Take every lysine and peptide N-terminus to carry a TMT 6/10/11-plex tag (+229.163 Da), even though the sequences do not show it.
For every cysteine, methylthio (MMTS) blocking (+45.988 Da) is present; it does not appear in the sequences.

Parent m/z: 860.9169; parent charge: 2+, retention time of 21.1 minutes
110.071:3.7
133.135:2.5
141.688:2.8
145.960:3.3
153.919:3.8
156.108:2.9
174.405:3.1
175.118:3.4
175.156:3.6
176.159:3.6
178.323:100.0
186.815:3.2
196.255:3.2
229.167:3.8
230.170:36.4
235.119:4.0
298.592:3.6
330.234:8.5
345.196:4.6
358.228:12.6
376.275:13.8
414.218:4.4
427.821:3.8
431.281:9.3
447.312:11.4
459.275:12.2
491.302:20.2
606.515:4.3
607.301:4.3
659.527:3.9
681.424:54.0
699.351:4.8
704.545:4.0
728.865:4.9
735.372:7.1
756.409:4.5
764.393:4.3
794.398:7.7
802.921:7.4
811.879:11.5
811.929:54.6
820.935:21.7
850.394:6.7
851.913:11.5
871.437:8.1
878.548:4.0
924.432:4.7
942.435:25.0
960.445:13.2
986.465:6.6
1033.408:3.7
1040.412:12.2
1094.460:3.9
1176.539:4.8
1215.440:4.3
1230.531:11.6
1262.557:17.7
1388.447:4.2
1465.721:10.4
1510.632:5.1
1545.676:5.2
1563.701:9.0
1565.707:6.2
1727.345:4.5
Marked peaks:
491.302 → y2+ +KD
735.372 → y4+ +ED
850.394 → y5+ +D
1094.460 → y7+ +ED
1262.557 → y9+ +PA
358.228 → b2+ +GA
459.275 → b3+ +T
756.409 → b6+ +PAE
871.437 → b7+ +D
986.465 → b8+ +D
1230.531 → b10+ +ED
794.398 → b11++ +K
330.234 → a2+
431.281 → a3+
851.913 → parent-H2O++
230.170 → cleaved tag
Call: GATPAEDDEDKD (99%)
Precursor mass error: -0.7 ppm | Cleavages seen: 8 of 11 | Protein: Elongation factor 1-delta (Eef1d, P57776) | Measured neutral mass: 1719.819 Da | Residues the ladder does not order: G1-A2, P4-A5, E9-D10

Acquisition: The sample originates from Mus musculus. Sample details: strain: C57BL/6J; material: quadriceps muscle; extract: TiO2 phosphopeptide enrichment (acetyl-lysine flow-through); sex: female; mixed groups: young, aged, aged + Corylin, pooled reference. Proteolytic enzyme: trypsin. Instrument for these spectra: Orbitrap Fusion Lumos.